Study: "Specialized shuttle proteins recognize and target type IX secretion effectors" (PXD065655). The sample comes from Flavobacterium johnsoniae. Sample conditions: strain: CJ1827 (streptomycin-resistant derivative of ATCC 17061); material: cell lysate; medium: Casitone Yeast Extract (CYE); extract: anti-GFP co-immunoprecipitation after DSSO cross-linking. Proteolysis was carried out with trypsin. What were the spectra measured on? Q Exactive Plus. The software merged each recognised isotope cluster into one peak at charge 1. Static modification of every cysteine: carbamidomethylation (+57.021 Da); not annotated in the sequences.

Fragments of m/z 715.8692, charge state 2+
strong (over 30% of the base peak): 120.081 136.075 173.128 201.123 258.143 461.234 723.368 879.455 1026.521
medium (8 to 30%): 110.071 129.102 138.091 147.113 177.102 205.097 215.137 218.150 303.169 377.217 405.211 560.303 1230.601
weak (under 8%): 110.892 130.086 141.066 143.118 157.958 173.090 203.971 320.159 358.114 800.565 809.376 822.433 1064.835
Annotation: y1 +K 147.113 | y2 +A 218.150 | y5 +GAD 461.234 | y6 +V 560.303 | y7 +Y 723.368 | y8 +V 822.433 | y9 +G 879.455 | y10 +F 1026.521 | y12 +GF 1230.601 | b2 +SL 201.123 | b3 +G 258.143 | b4 +F 405.211 | y1-H2O 129.102 | y1-NH3 130.086 | a2 173.128 | a4 377.217 | int. GF-CO 177.102 | int. GF 205.097 | int. GVY 320.159 | F immonium 120.081 | Y immonium 136.075
Putative IDs:
#1 SLGFFGVYVGADAK [high, 99%]
PTMs: none | Elemental formula: C68H99N15O19 | Theoretical neutral mass: 1429.7242 Da | Precursor mass error: -0.2 ppm | Matched intensity: 86% | Bonds covered: 10 of 13 | Observed mass: 1429.724 Da | Cleavage: one end was not made by the enzyme | Order not fixed by the main ion series: S1-L2, G10-D12